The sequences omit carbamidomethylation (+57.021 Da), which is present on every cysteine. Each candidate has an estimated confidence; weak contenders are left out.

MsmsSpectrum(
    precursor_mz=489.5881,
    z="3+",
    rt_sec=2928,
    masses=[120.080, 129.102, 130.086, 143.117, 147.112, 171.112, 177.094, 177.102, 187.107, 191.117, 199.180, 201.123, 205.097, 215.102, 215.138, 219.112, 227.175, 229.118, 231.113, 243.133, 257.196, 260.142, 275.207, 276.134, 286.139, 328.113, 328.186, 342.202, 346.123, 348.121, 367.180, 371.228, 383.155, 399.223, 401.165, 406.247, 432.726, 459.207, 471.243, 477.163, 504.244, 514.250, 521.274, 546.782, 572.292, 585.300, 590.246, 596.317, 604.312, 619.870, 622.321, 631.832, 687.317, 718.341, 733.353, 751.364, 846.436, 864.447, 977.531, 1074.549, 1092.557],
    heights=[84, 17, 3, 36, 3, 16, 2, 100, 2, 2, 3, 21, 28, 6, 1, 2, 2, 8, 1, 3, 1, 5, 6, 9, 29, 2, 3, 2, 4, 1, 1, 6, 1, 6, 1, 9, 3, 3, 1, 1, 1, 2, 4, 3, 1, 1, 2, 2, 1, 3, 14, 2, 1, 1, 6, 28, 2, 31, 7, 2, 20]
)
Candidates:
* GFAVDIIETDMKK: 99%
Mods: none
Molecular formula: C65H107N15O21S
Calculated monoisotopic mass: 1465.7487 Da
Matched intensity: 96%
Observed mass: 1465.742 Da
Residues the ladder does not order: G1-F2
Ions assigned:
ion	m/z
a2	177.102
imm(F)	120.080
int AV-CO	143.117
y7	864.447
int AVD	286.139
y6	751.364
b2	205.097
int DI-CO	201.123
y9	1092.557
y1-H2O	129.102
int AV	171.112
y5	622.321
b3	276.134
y3	406.247
int DI	229.118
y8	977.531
y6-H2O	733.353
int VD	215.102
y2	275.207
int AVDI	399.223
int MK	260.142
y4	521.274
int ETD	346.123
y1	147.112
int VDI	328.186
int IETD	459.207
int II-CO	199.180
int IE	243.133
y1-NH3	130.086
y9 2+	546.782
y7 2+	432.726
y7-H2O	846.436
int DII	342.202
int FA-CO	191.117
y9-H2O	1074.549
y10 2+	596.317
int II	227.175
int VD-CO	187.107
int ETD-H2O	328.113
y11 2+	631.832
int FA	219.112
y2-H2O	257.196
int DIIE	471.243
int ETDM	477.163
int IE-CO	215.138
int TDM	348.121
y6-H2O 2+	367.180
y4-NH3	504.244
b6-H2O	585.300
y5-H2O	604.312

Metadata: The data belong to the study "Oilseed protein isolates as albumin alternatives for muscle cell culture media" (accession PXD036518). Sample details: organism: Brassica napus; material: rapeseed protein isolate; extract: alkaline extraction, acid precipitation, soluble at pH 7.2, ultrafiltration 3 kDa. The digestion used trypsin. Tandem mass spectra were obtained on Orbitrap Exploris 480 by means of HCD fragmentation.